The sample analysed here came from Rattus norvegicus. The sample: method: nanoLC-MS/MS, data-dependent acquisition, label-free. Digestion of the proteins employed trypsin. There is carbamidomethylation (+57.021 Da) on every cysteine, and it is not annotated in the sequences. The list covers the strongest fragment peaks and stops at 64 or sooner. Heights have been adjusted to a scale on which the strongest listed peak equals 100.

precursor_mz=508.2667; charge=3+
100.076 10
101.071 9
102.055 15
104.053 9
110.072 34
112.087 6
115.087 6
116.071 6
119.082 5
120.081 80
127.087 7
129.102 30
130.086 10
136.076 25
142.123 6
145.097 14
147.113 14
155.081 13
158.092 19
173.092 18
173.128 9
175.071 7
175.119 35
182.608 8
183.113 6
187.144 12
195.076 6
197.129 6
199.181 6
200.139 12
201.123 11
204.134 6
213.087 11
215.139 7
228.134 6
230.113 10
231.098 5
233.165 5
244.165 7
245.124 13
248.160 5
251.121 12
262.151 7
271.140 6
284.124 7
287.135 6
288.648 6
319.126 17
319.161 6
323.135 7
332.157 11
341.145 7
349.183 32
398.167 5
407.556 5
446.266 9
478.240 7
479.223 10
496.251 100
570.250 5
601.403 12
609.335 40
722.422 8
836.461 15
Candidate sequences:
1. ATETQGVNLLFSSR, firm
PTMs: none; Chemical formula: C65H107N19O23; Matched intensity: 60%; Bond coverage: 8 of 13; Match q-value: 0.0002; Measured neutral mass: 1521.778 Da
Peaks accounted for:
100.076 10 ?
101.071 9 imm. Q
102.055 15 imm. E
104.053 9 ?
110.072 34 ?
112.087 6 imm. R-NH3
115.087 6 ?
116.071 6 ?
119.082 5 ?
120.081 80 imm. F
127.087 7 ?
129.102 30 ?
130.086 10 ?
136.076 25 ?
142.123 6 ?
145.097 14 a2
147.113 14 ?
155.081 13 b2-H2O
158.092 19 y1-NH3
173.092 18 b2
173.128 9 ?
175.071 7 int SS
175.119 35 y1
182.608 8 ?
183.113 6 ?
187.144 12 ?
195.076 6 ?
197.129 6 ?
199.181 6 ?
200.139 12 int NL-CO
201.123 11 ?
204.134 6 ?
213.087 11 int TE-H2O
215.139 7 ?
228.134 6 int NL
230.113 10 int TQ
231.098 5 int TE
233.165 5 ?
244.165 7 ?
245.124 13 y2-NH3
248.160 5 ?
251.121 12 ?
262.151 7 y2
271.140 6 int GVN
284.124 7 b3-H2O
287.135 6 int TQG
288.648 6 ?
319.126 17 ?
319.161 6 ?
323.135 7 ?
332.157 11 y3-NH3
341.145 7 ?
349.183 32 y3
398.167 5 ?
407.556 5 ?
446.266 9 ?
478.240 7 y4-H2O
479.223 10 y4-NH3
496.251 100 y4
570.250 5 b6-H2O
601.403 12 ?
609.335 40 y5
722.422 8 y6
836.461 15 y7